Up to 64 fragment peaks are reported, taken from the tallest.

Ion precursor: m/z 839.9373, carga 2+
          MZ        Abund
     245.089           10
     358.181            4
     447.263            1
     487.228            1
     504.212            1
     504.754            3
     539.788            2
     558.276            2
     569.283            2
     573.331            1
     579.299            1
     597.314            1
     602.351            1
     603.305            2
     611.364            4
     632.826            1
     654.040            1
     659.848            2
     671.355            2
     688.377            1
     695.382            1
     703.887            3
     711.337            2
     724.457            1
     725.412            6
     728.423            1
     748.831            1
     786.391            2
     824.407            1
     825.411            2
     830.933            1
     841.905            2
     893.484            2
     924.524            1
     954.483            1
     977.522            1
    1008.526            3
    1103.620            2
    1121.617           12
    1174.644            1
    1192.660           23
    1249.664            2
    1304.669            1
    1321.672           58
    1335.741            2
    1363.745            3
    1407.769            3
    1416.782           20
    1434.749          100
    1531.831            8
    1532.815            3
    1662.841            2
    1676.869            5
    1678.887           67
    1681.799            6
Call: GVRVAQNPADLAELPE [0.99]
Modified residues: none | Precursor mass error: -5.1 ppm | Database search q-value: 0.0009 | Organism: Caenorhabditis elegans | Neutral mass: 1677.860 Da | Order not shown by the fragments: G1-Q6, P8-A9
Labelled peaks: y5 (558.276), y6 +L (671.355), y7 +D (786.391), y9 +PA (954.483), b6 (611.364), b7 +N (725.412), b9 +PA (893.484), b10 +D (1008.526), b11 +L (1121.617), b12 +A (1192.660), b13 +E (1321.672), b14 +L (1434.749), b15 +P (1531.831), b12-H2O (1174.644), b13-NH3 (1304.669), b14-H2O (1416.782), precursor-H2O^2+ (830.933), precursor (1678.887)

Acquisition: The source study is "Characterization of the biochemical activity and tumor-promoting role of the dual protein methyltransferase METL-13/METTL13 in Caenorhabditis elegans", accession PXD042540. The origin of the sample is Caenorhabditis elegans. The digest was prepared with Glu-C.